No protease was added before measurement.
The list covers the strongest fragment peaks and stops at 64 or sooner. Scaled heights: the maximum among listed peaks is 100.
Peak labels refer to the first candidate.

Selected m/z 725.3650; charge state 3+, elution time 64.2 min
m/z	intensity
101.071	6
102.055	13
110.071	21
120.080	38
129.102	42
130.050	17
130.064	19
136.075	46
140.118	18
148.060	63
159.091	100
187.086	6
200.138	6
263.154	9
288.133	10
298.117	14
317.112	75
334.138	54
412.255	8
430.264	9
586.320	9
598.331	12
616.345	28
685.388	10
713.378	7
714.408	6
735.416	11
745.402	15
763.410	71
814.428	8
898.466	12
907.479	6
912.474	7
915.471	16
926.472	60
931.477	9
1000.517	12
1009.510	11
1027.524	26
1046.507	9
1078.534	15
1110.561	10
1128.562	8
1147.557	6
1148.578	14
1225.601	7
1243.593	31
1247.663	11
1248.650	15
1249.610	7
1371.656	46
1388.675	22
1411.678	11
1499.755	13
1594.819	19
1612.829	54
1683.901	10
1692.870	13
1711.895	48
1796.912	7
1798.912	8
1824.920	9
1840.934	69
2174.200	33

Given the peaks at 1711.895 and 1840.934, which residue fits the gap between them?
That is a gap of 129.039, so it matches glutamate (E) (residue mass 129.043).

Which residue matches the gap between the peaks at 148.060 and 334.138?
Here the gap is 186.078, a match for tryptophan (W) with its residue mass of 186.079.

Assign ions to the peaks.
y(1) = 148.060 | y(2) = 334.138 | y(7) = 931.477 | y(8) = 1046.507 | y(9) = 1147.557 | y(11) = 1411.678 | b(4) = 430.264 | b(5) = 616.345 | b(6) = 763.410 | b(7) = 926.472 | b(8) = 1027.524 | b(9) = 1128.562 | b(10) = 1243.593 | b(11) = 1371.656 | b(12) = 1499.755 | b(13) = 1612.829 | b(14) = 1711.895 | b(15) = 1840.934 | y(1)-H2O = 130.050 | b(4)-H2O = 412.255 | b(5)-H2O = 598.331 | b(6)-H2O = 745.402 | b(8)-H2O = 1009.510 | b(9)-H2O = 1110.561 | b(13)-H2O = 1594.819 | a(6) = 735.416 | a(14) = 1683.901 | internal TW = 288.133 | imm Q = 101.071 | imm E = 102.055 | imm F = 120.080 | imm Y = 136.075 | imm W = 159.091

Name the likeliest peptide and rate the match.
KSLTWFYTTDQKIVEWE (almost certain, 99%)

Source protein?
CD48 molecule (CD48, Q2KHZ6), residues 51 to 67.